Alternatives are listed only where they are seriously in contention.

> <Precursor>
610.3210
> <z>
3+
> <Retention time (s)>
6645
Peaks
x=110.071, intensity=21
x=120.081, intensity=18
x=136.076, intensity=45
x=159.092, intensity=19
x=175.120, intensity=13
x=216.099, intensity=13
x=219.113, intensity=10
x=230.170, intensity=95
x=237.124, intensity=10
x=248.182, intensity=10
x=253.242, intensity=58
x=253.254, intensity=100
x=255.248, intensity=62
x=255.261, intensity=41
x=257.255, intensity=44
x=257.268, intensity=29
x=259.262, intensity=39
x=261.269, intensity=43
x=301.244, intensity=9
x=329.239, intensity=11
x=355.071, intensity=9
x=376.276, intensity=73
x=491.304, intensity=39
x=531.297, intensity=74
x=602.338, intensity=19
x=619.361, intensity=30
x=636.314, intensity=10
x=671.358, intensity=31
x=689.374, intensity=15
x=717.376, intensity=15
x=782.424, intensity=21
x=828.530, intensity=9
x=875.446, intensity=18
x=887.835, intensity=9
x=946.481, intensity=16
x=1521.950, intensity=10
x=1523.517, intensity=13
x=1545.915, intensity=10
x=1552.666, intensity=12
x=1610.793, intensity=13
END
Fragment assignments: y1 = 376.276, y2 = 491.304, y3 = 619.361, y4 = 782.424, b1 = 329.239, b3 = 531.297, b4 = 717.376, b6 = 875.446, b7 = 946.481, y3-NH3 = 602.338, a1 = 301.244, Y immonium = 136.076, W immonium = 159.092, cleaved tag = 230.170
Interpretation: [+229.1629]-VSDWTGATYQDK[+229.1629], 0.99
Mods: a TMT 6/10/11-plex tag on the N-terminus and a TMT 6/10/11-plex tag on K12
Calculated mass: 1827.9409 Da
Matched intensity: 43%
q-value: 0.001
Protein match: Eukaryotic translation initiation factor 3 subunit D (MGAL_10B036759, A0A8B6EC57)
Protein positions: 42-53
Species: Mytilus galloprovincialis
Precursor neutral mass: 1827.941 Da

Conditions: Taxon: Mytilus galloprovincialis. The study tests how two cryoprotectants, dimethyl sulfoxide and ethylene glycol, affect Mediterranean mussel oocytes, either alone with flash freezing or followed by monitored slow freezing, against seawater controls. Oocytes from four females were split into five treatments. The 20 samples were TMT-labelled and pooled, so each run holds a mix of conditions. Digestion was done with trypsin. Spectra from LTQ Orbitrap Elite.